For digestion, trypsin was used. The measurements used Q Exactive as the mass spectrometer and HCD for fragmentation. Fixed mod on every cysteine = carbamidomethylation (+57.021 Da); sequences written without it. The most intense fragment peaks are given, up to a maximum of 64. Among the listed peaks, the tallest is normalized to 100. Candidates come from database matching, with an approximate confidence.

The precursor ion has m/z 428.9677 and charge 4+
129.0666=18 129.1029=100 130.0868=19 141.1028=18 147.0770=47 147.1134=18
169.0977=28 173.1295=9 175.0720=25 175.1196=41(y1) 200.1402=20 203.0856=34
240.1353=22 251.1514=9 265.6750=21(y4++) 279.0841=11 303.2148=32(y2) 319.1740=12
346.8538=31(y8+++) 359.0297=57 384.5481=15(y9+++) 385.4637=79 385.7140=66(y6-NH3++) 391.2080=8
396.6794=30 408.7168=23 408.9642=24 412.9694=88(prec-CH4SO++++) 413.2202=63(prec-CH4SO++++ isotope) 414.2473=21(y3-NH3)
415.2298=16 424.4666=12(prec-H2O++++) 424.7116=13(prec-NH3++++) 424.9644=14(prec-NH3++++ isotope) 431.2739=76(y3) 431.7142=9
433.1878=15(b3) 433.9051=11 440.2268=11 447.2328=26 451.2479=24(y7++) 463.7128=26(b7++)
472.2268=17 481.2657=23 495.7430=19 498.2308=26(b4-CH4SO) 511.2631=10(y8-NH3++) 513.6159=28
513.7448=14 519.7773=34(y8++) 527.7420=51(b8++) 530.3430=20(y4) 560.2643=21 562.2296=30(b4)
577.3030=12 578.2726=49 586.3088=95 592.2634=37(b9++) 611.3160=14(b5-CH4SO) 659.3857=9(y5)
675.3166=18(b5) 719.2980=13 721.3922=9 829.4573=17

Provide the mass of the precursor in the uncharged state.
1711.842 Da. Working: subtract the proton mass 1.00728 from the m/z, then multiply by 4.

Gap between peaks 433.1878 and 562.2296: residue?
They sit 129.0418 apart, and that matches glutamate (E) (residue mass 129.0426).

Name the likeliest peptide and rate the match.
RM[Oxidation]EELHNQEVQKR
Match confidence: secure

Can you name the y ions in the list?
y1, y2, y3, y4, y5, y7, y8 and y9.

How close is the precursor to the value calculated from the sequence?
A theoretical m/z of 428.9679 puts the error at -0.4 ppm.

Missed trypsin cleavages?
After R1 and K12; 2 in total.

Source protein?
Non-POU domain-containing octamer-binding protein (NONO, Q15233), residues 325 to 337.